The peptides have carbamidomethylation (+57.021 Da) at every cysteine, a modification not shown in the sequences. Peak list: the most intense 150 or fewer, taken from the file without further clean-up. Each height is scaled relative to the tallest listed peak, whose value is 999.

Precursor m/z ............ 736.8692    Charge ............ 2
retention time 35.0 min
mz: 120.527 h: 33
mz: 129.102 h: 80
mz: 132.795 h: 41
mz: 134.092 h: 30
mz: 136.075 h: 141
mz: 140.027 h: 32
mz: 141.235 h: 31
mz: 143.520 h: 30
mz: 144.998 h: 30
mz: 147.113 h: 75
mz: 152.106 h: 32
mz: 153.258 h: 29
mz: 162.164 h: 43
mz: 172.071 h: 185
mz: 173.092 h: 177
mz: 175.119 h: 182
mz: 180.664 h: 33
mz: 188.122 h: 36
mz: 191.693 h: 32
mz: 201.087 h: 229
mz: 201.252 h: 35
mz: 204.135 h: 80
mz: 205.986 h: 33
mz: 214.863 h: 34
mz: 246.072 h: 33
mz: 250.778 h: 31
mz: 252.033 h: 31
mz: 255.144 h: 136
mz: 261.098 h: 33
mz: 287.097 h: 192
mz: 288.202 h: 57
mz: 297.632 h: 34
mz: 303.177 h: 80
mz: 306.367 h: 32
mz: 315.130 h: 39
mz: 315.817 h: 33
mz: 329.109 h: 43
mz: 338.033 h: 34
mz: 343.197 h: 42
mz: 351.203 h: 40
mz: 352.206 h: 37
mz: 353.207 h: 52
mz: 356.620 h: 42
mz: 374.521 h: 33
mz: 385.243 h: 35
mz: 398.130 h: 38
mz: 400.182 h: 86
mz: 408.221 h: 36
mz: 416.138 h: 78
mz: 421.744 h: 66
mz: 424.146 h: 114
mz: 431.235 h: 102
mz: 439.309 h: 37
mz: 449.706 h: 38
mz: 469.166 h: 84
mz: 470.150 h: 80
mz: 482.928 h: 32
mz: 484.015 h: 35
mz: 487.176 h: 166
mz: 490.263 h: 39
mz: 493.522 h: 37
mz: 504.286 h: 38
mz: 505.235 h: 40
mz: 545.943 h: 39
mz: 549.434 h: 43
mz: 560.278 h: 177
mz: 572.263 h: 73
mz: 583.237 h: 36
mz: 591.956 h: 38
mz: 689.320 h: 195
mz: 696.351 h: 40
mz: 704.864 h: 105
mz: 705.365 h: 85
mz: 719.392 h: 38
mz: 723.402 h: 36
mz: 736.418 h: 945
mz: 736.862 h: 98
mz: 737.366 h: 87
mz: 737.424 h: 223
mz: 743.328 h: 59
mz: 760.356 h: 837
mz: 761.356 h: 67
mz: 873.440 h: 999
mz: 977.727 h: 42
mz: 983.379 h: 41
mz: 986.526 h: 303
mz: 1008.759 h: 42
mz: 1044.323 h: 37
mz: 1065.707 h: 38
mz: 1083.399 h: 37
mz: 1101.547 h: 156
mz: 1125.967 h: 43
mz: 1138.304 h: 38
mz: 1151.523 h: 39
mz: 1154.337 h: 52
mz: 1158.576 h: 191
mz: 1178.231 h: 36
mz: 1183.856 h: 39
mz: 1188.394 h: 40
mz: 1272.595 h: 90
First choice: AENGDLIAQ[+0.9840]EQKR
Chance of being right: 0.60
Next best: AENGDLIAQEQ[+0.9840]KR [0.30]
Peaks accounted for under the best match: 173.092 a2, 175.119 y1, 201.087 b2, 315.130 b3, 469.166 b5-H2O, 470.150 b5-NH3, 487.176 b5, 583.237 b6-NH3

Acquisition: Material from Homo sapiens was analysed. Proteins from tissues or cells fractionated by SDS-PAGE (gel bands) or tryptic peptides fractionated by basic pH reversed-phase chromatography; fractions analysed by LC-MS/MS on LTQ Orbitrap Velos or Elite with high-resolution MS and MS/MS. Sample conditions: clinical group: histologically normal; time: adult; material: spinal cord; extract: basic reversed-phase peptide fractionation; method: basic reversed-phase fractionation, LTQ Orbitrap Elite; fraction: 09. Precursors were fragmented using HCD.